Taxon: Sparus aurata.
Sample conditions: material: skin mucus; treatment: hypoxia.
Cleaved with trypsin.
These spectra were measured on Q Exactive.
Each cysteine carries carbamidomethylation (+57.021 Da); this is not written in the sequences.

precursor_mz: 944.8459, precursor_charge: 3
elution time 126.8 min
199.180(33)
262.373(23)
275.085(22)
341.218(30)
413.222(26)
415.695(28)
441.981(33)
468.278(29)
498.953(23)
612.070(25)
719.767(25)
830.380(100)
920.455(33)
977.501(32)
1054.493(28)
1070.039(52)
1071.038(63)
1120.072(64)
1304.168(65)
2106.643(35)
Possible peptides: {"LLPSALVWITSRPAAANQIPPSCVDR": "60%"}
Assignments: 830.380 [y7], 415.695 [y7(2+)], 920.455 [y17(2+)], 1070.039 [y19(2+)], 1054.493 [y9-NH3], 199.180 [a2], 468.278 [int PSALV]